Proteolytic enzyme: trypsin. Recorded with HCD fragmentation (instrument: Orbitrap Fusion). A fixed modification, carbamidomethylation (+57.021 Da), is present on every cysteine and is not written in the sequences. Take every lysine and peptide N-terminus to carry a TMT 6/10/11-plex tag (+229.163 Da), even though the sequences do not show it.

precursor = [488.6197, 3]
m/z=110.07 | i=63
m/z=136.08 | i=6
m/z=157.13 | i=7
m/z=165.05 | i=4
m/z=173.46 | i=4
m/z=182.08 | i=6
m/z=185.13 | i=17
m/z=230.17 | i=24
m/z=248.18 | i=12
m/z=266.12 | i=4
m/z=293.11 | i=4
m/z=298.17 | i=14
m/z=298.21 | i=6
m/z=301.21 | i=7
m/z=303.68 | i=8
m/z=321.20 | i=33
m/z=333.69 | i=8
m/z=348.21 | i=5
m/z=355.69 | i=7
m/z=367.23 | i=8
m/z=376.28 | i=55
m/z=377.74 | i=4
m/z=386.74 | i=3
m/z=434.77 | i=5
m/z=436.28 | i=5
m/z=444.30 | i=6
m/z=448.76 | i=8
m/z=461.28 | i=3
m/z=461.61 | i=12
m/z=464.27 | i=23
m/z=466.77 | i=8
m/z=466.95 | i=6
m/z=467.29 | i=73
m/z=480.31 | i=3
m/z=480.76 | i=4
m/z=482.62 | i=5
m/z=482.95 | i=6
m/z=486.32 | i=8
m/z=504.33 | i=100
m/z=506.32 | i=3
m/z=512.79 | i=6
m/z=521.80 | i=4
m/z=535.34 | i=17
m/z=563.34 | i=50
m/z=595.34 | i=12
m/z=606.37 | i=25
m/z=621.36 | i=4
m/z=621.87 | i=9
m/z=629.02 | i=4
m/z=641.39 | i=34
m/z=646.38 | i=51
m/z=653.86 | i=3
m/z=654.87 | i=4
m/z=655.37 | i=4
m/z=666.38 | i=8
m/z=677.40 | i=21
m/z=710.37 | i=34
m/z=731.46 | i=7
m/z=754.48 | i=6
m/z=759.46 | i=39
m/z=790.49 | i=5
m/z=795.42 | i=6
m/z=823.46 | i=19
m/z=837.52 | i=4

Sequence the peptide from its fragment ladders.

The precursor at m/z 488.6197 with charge 3+ has a neutral mass of 1462.837 Da.

y ions, from the C-terminus, starting at water plus a proton (19.018):
y1 376.28: +357.26 = K(+229.16)
y2 504.33: +128.05 = Q
y3 641.39: +137.06 = H
y4 754.48: +113.09 = L/I
Final y -> MH+: 709.36 = a stretch of undetermined residues

b series, N-terminal end first, starting from the mass of a proton (1.007):
b1 301.21: +300.20 = A with the terminal +229.16
b2 464.27: +163.06 = Y
b3 563.34: +99.07 = V
b4 710.37: +147.03 = M(+15.99)
b5 823.46: +113.09 = L/I
Whole peptide (MH+, less water) minus the last b ion: 622.37 = a stretch of undetermined residues

Spectrum assigned to AYVM[+15.9949]LHQK (calc. 1462.837 Da). These steps cannot tell L from I.

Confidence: 99%
Annotated peaks: 376.28 y1 | 504.33 y2 | 641.39 y3 | 321.20 y3++ | 754.48 y4 | 377.74 y4++ | 301.21 b1 | 464.27 b2 | 563.34 b3 | 710.37 b4 | 823.46 b5 | 480.76 b6++ | 486.32 y2-H2O | 837.52 y5-CH4SO | 646.38 b4-CH4SO | 759.46 b5-CH4SO | 436.28 a2 | 535.34 a3 | 467.29 p-CH4SO+++ | 482.62 p-H2O+++ | 482.95 p-NH3+++ | 266.12 internal HQ | 110.07 imm(H) | 136.08 imm(Y) | 230.17 tag ion